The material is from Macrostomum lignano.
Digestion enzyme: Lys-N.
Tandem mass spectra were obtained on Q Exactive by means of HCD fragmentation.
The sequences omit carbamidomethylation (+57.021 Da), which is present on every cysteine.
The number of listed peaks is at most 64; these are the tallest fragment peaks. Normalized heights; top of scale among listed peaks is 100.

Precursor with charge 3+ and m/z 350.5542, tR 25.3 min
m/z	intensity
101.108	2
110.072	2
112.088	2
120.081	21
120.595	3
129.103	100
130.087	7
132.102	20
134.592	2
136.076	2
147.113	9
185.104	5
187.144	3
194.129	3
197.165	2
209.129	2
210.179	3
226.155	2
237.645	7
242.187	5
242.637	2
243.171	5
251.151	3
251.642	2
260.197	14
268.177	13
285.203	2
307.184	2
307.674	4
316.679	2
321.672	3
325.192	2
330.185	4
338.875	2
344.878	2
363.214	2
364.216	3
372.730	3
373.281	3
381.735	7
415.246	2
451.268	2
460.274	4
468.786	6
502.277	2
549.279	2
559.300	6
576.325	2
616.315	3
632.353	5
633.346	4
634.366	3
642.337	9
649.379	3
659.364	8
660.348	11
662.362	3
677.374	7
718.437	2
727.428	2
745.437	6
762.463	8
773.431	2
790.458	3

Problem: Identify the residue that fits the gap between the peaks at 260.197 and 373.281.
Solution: With a residue mass of 113.084, leucine or isoleucine (L/I) matches the gap of 113.084.

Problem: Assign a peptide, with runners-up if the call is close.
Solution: KRFSGTIKL (99%)

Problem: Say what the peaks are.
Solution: y(1) +L at 132.102 | y(2) +K at 260.197 | y(3) +I at 373.281 | y(3) 2+ at 187.144 | b(2) +KR at 285.203 | b(5) +FSG at 576.325 | b(6) +T at 677.374 | b(7) +I at 790.458 | y(2)-H2O at 242.187 | y(2)-NH3 at 243.171 | b(2)-NH3 at 268.177 | b(2)-NH3 2+ at 134.592 | b(3)-NH3 at 415.246 | b(4)-NH3 at 502.277 | b(4)-H2O 2+ at 251.151 | b(4)-NH3 2+ at 251.642 | b(5)-NH3 at 559.300 | b(6)-H2O at 659.364 | b(6)-NH3 at 660.348 | b(6)-H2O 2+ at 330.185 | b(7)-NH3 at 773.431 | b(8)-NH3 2+ at 451.268 | a(1) at 101.108 | a(6) at 649.379 | a(7) at 762.463 | p-NH3 3+ at 344.878 | R-NH3 immonium at 112.088 | F immonium at 120.081

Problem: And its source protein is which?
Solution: Large ribosomal subunit protein uL1 (A0A1I8HH08), residues 2117 to 2125; it is shared, with other genes numbering 6.

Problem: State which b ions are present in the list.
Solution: b2, b5, b6 and b7.

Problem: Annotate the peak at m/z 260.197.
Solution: m/z: 260.197 | Ion: y(2) | Description: the last 2 residues (KL), charge 1+

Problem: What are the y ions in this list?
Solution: y1, y2 and y3.